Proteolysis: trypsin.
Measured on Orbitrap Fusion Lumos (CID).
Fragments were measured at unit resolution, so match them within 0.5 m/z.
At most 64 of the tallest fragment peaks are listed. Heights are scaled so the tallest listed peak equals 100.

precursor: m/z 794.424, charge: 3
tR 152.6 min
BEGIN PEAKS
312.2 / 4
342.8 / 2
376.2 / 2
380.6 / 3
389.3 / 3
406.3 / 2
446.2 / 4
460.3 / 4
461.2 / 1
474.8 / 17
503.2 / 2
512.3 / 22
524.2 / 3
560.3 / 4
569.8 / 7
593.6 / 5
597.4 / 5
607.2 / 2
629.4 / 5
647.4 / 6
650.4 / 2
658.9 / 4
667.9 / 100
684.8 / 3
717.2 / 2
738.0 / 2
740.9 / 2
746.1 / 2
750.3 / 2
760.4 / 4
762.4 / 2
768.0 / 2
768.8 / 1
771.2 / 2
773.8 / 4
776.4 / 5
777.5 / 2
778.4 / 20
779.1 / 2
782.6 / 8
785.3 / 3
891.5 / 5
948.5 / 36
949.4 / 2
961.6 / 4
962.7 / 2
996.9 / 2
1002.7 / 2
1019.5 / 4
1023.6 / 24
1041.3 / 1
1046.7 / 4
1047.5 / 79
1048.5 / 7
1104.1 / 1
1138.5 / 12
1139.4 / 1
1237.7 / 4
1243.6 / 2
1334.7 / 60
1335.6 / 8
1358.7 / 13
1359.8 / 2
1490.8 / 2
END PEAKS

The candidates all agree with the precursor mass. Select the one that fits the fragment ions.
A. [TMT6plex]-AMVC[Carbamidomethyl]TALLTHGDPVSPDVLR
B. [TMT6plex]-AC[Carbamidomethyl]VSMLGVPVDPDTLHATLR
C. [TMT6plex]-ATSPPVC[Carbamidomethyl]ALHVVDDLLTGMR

(B)
How many b and y ions does each candidate match? 6 for A, 27 for B and 7 for C.

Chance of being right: 99%
Explained peaks: y3 389.3, y4 460.3, b7²⁺ 474.8, y9²⁺ 512.3, b3 560.3, y10²⁺ 569.8, y5 597.4, b4 647.4, y12-H2O²⁺ 658.9, y12²⁺ 667.9, y14²⁺ 746.1, b5-H2O 760.4, b5 778.4, b6 891.5, b7 948.5, b7 13C 949.4, b17²⁺ 996.9, y9 1023.6, b8 or b18²⁺ 1047.5, y10 1138.5, y10 13C 1139.4, y11 1237.7, y12 1334.7, y12 13C 1335.6, b11 1358.7, b11 13C 1359.8, y14 1490.8